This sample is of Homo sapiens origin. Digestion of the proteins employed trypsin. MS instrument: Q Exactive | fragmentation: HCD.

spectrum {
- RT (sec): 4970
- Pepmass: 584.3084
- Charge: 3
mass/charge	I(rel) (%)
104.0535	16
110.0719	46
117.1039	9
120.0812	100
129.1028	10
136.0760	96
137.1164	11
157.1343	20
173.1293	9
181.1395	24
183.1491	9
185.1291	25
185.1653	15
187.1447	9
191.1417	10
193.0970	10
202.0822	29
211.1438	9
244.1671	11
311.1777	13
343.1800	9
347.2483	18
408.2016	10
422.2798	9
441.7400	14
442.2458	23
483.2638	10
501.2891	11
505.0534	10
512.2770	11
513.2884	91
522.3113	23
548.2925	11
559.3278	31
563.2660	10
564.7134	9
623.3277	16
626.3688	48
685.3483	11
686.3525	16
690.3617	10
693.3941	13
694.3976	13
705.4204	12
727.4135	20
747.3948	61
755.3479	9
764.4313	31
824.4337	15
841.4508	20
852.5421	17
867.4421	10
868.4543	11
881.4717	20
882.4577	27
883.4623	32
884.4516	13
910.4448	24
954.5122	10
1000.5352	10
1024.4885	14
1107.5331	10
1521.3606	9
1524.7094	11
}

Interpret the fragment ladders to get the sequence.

The precursor at m/z 584.3084, charge 3+, has a neutral mass of 1749.903 Da.

y series (read from the C-terminus; start 19.018, water plus a proton):
y1 181.1395: +162.1217 = R(+6.02)
y3 442.2458: +261.1063 = a gap that could be F + N
y4 513.2884: +71.0426 = A
y5 626.3688: +113.0804 = L/I
y6 727.4135: +101.0447 = T
y7 841.4508: +114.0373 = N
Spacing between the final y ion and MH+: 909.46 = a gap of unknown composition

Here is the b series, read from the N-terminus and starting from a proton (1.007):
b2 185.1291: +184.1218 = a gap that could be A + L/I
b3 347.2483: +162.1192 = R(+6.02)
b5 559.3278: +212.0795 = a gap that could be D + P
b6 690.3617: +131.0339 = M
b7 747.3948: +57.0331 = G
b8 910.4448: +163.0500 = Y
b9 1024.4885: +114.0437 = N

Partial sequence: {184.1218}R[Label:13C(6)]{212.0795}MGYNTLA{261.1063}R[Label:13C(6)]. L stands for leucine or isoleucine, which have the same mass.

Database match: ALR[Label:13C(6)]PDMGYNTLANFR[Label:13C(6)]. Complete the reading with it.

Gap 184.1218 -> AL (184.121)
Gap 212.0795 -> PD (212.080)
Gap 261.1063 -> NF (261.111)
The peptide's calculated mass is 1749.902 Da.

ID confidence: 99%
Peak assignments: 181.14 y(1), 442.25 y(3), 513.29 y(4), 626.37 y(5), 727.41 y(6), 841.45 y(7), 185.13 b(2), 347.25 b(3), 559.33 b(5), 690.36 b(6), 747.39 b(7), 910.44 b(8), 1024.49 b(9), 563.27 b(10)++, 311.18 y(2)-NH3, 824.43 y(7)-NH3, 1107.53 b(10)-H2O, 157.13 a(2), 882.46 a(8), 104.05 Imm-M, 120.08 Imm-F, 136.08 Imm-Y